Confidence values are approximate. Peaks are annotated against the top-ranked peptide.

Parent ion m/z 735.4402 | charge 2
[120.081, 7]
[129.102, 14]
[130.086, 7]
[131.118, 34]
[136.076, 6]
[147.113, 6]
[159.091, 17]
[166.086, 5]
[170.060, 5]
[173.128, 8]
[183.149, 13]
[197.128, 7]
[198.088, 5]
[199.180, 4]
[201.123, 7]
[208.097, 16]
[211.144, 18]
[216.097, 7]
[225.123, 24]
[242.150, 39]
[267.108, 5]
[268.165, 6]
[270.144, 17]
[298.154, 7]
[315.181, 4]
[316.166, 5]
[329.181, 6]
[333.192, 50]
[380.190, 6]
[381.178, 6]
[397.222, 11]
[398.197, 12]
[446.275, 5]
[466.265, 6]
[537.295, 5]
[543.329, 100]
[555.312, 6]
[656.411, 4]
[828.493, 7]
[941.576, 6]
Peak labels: y1-H2O = 129.10 | y1-NH3 = 130.09 | y1 = 147.11 | imm(W) = 159.09 | int(SI-CO) = 173.13 | int(IP-CO) = 183.15 | int(QS-H2O) = 198.09 | int(SI) = 201.12 | int(IP) = 211.14 | int(QS) = 216.10 | b2-NH3 = 225.12 | b2 = 242.15 | y2-H2O = 315.18 | y2-NH3 = 316.17 | b3 = 329.18 | y2 = 333.19 | int(PLW) = 397.22 | b4-H2O = 398.20 | y3 = 446.28 | y4 = 543.33 | y5 = 656.41 | y7 = 828.49 | y8 = 941.58
Rank 1: IQSSILTAIPLWK
Confidence: secure, 99%
Elemental formula: C70H116N16O18; Calculated monoisotopic mass: 1468.8654 Da; Mass error: +0.3 ppm; Bond coverage: 9 of 12; Protein match: Toxic anion resistance family protein (BG04_4328, A0A0B6ANE9); Residues the ladder does not order: I1-Q2, S4-I5, T7-A8

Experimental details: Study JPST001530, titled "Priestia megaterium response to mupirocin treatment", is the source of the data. Biological source: Priestia megaterium NBRC 15308 = ATCC 14581. Experimental condition: strain: NBRC 15308 (ATCC 14581). For digestion, trypsin was used. Instrument of acquisition: Q Exactive.